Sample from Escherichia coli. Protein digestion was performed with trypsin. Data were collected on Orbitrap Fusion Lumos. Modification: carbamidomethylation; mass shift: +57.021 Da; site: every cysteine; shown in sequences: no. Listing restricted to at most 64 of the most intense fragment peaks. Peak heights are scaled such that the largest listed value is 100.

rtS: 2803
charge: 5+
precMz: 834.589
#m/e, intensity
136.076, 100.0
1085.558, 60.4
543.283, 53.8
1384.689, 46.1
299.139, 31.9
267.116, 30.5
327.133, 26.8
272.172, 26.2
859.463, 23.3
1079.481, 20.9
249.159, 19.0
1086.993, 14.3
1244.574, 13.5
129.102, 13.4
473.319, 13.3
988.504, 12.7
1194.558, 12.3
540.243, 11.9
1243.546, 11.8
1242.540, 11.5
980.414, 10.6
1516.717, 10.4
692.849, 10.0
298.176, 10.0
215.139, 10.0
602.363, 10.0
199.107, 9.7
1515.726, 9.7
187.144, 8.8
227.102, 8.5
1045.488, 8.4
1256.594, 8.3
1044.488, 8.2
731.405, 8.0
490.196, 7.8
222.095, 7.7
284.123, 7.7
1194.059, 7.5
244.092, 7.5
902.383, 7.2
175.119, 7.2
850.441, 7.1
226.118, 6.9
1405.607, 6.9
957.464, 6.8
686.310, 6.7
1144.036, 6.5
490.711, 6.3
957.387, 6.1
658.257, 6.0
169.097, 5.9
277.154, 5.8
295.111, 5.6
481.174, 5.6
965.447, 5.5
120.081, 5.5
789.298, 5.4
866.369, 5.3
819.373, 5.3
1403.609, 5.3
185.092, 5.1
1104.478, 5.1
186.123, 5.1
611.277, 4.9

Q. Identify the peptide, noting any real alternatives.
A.
1. MYGEKQENVYYYITTLNENYHMPAMPEGAEEGIRK	0.99

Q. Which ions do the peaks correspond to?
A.
136.08,Y immonium
1085.56,y10
543.28,y10^2+
1384.69,y13
299.14,int YY-CO
267.12,a2
327.13,int YY
859.46,y8
1079.48,b9
249.16,int YI-CO
1086.99,y19^2+
1244.57,y22^2+
129.10,y1-H2O
473.32,y4
988.50,y9
1194.56,y21^2+ 13C
540.24,b9^2+
1243.55,b10 13C
1242.54,b10
980.41,b8
1516.72,y14 13C
692.85,y13^2+
215.14,int IT
602.36,y5
199.11,int PE-CO
1515.73,y14
187.14,int IT-CO
227.10,int PE
731.41,y6
490.20,int YYY
284.12,int PEG
1194.06,y21^2+
244.09,int EN
1405.61,b11
490.71,b8^2+
169.10,int PA
277.15,int YI
295.11,b2
481.17,b4
965.45,y17^2+
866.37,b7

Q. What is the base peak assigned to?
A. At m/z 136.076: Y immonium, corresponding to the immonium ion of tyrosine.

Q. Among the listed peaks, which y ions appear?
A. y4, y5, y6, y8, y9, y10, y13, y14, y17, y19, y21 and y22.

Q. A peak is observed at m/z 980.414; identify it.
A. Peak at m/z 980.414, assigned b8: the first 8 residues (MYGEKQEN), charge 1+.